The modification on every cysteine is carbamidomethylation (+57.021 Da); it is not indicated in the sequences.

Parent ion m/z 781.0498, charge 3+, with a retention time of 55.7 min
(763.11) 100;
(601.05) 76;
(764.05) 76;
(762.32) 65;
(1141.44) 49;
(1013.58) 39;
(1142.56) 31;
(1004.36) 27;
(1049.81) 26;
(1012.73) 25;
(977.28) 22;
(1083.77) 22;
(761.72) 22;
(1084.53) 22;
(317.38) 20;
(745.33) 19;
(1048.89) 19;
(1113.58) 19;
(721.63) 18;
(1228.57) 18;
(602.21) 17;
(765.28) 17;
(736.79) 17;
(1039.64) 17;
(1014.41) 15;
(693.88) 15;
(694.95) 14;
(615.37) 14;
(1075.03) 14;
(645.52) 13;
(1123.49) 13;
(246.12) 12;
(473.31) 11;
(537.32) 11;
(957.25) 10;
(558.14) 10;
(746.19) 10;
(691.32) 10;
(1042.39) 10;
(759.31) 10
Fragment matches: 246.12 [y2] | 317.38 [y3] | 601.05 [y11++] | 693.88 [y13++] | 957.25 [y18++] | 759.31 [b7] | 1042.39 [b10] | 1141.44 [b11] | 1228.57 [b12] | 977.28 [b18++] | 1123.49 [b11-H2O] | 1039.64 [b20-H2O++] | 1075.03 [b21-H2O++] | 1048.89 [b20++ or y20++] | 1113.58 [y10 or y21++] | 1142.56 [b11 13C]
Rank 1: DEPSSENPVSVSPLLCELAAAR
Match confidence: fairly confident
Molecular formula: C98H161N27O37S
Calculated monoisotopic mass: 2340.1267 Da
Precursor mass error: +0.4 ppm
Matched intensity: 36%
Taxon: Trypanosoma brucei

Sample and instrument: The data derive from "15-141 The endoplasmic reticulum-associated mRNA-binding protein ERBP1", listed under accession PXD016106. Sample origin: Trypanosoma brucei. Digest: trypsin. Note that the data were acquired on LTQ Orbitrap with CID fragmentation. Fragment masses are of low resolution, good to about 0.5 m/z.